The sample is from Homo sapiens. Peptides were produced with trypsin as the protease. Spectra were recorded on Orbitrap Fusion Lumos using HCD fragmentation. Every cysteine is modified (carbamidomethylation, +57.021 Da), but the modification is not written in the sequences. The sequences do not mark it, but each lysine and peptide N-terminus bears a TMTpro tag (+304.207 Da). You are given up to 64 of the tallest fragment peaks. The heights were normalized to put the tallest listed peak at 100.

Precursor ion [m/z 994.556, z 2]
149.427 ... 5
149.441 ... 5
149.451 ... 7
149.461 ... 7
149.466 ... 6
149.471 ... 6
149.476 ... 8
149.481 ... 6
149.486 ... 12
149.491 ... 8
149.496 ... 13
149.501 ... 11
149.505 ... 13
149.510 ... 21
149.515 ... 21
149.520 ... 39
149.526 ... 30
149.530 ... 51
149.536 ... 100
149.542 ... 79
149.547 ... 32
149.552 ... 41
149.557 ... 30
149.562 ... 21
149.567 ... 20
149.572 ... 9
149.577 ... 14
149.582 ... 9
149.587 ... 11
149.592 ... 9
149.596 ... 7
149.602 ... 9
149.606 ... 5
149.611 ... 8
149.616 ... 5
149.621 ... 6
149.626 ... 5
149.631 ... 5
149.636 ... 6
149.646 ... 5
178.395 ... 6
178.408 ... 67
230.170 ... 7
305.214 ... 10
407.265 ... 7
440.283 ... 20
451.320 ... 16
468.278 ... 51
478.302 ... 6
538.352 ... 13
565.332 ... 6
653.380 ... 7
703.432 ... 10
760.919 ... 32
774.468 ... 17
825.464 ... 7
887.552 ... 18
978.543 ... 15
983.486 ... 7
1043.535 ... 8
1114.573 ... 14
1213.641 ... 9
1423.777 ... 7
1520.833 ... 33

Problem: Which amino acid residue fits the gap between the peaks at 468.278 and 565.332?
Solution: Delta = 97.054; match: proline (P) (residue mass 97.053).

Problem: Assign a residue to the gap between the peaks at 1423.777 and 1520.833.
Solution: Peak-to-peak difference 97.056; matches proline (P), residue mass 97.053.

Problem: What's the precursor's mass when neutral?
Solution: 1987.097 Da, from (m/z − 1.00728) × 2.

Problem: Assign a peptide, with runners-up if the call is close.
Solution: YPPIVASMTADSK
ID confidence: 0.99

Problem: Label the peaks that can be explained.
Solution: 305.21 cleaved tag | 407.27 int(PPIV) | 440.28 a1 | 451.32 y1 | 468.28 b1 | 478.30 int(PPIVA) | 538.35 y2 | 565.33 b2 | 653.38 y3 | 760.92 y12++ | 825.46 y5 | 1043.54 y7 | 1114.57 y8 | 1213.64 y9 | 1423.78 y11 | 1520.83 y12

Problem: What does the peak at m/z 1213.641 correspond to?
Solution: Peak m/z 1213.641 -> y9: the last 9 residues (VASMTADSK), charge 1+.